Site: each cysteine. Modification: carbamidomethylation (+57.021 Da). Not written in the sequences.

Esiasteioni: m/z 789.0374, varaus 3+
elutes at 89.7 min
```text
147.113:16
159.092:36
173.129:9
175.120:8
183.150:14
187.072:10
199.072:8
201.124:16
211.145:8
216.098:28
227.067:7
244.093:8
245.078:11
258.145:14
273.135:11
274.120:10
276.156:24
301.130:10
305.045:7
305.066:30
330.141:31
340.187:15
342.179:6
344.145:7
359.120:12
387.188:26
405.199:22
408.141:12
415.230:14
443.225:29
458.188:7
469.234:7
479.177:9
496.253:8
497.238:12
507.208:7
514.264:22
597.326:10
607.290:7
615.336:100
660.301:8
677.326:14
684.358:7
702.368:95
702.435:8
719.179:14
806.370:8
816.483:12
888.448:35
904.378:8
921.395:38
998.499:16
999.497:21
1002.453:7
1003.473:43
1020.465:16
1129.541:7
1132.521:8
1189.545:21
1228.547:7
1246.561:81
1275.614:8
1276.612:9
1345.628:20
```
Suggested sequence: TNNIAYEDVVGGEDWSPIEEK
ID confidence: 99%
Modified residues: none; Calculated monoisotopic mass: 2364.0758 Da; Matched intensity: 82%; Bonds covered: 18 of 20; Protein: Secretogranin-2 (Scg2, Q03517); Residues: 238-258; Organism: Mus musculus; Observed mass: 2364.090 Da; Stretches of unproven order: T1-N2, P17-I18
Annotation:
```text
147.113:16 "y1+"
159.092:36 "immonium W"
173.129:9 "?"
175.120:8 "?"
183.150:14 "internal-PI-CO"
187.072:10 "internal-GE"
199.072:8 "b2-NH3+"
201.124:16 "?"
211.145:8 "internal-PI"
216.098:28 "b2+"
227.067:7 "internal-ED-H2O"
244.093:8 "internal-GGE"
245.078:11 "internal-ED"
258.145:14 "y2-H2O+"
273.135:11 "?"
274.120:10 "internal-WS"
276.156:24 "y2+"
301.130:10 "?"
305.045:7 "?"
305.066:30 "?"
330.141:31 "b3+"
340.187:15 "internal-PIE"
342.179:6 "internal-NNI"
344.145:7 "internal-EDV"
359.120:12 "internal-GGED"
387.188:26 "y3-H2O+"
405.199:22 "y3+"
408.141:12 "internal-YED"
415.230:14 "a4+"
443.225:29 "b4+"
458.188:7 "?"
469.234:7 "?"
479.177:9 "internal-AYED"
496.253:8 "b5-H2O+"
497.238:12 "b5-NH3+"
507.208:7 "internal-YEDV"
514.264:22 "b5+"
597.326:10 "y5-H2O+"
607.290:7 "?"
615.336:100 "y5+"
660.301:8 "b6-NH3+"
677.326:14 "b6+"
684.358:7 "y6-H2O+"
702.368:95 "y6+"
702.435:8 "?"
719.179:14 "?"
806.370:8 "b7+"
816.483:12 "?"
888.448:35 "y7+"
904.378:8 "b8-NH3+"
921.395:38 "b8+"
998.499:16 "?"
999.497:21 "?"
1002.453:7 "b9-H2O+"
1003.473:43 "y8+"
1020.465:16 "b9+"
1129.541:7 "?"
1132.521:8 "y9+"
1189.545:21 "y10+"
1228.547:7 "y11-H2O+"
1246.561:81 "y11+"
1275.614:8 "?"
1276.612:9 "?"
1345.628:20 "y12+"
```

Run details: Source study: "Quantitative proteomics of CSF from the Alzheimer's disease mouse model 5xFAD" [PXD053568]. Sample source (organism): Mus musculus. Conditions of this sample: material: cerebrospinal fluid. The proteins had been digested by trypsin. Instrument: Q Exactive HF; fragmentation: HCD.